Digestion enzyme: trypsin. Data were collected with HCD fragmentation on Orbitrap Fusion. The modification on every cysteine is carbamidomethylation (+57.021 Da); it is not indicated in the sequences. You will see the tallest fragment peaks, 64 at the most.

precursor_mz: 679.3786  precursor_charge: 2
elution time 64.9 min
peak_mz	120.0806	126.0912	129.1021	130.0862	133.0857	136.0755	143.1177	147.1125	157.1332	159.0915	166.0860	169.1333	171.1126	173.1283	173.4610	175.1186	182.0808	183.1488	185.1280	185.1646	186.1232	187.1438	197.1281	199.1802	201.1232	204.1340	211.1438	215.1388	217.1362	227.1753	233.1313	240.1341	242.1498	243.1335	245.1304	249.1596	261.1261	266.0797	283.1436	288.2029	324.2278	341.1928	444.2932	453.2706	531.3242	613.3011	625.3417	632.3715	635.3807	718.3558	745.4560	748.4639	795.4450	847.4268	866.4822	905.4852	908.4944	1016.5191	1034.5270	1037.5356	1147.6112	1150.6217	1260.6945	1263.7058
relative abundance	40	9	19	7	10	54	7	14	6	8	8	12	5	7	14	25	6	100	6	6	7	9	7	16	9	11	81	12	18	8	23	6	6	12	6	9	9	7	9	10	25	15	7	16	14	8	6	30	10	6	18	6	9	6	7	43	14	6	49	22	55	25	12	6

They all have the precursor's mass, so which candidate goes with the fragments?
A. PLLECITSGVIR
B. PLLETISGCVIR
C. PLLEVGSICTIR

Option: A; peptide: PLLECITSGVIR. How many b and y ions does each candidate match? 14 for A, 9 for B and 9 for C.

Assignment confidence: 0.99
Matched peaks: y1 (175.1186), a2 (183.1488), int(IT-CO) (187.1438), int(IT-H2O) (197.1281), int(LL-CO) (199.1802), b2 (211.1438), int(IT) (215.1388), int(LL) (227.1753), int(LE) (243.1335), y2 (288.2029), b3 (324.2278), y4 (444.2932), b4 (453.2706), y5 (531.3242), b5 (613.3011), y6 (632.3715), y7 (745.4560), y8 (905.4852), y9-H2O (1016.5191), y9 (1034.5270), y10 (1147.6112), y11 (1260.6945)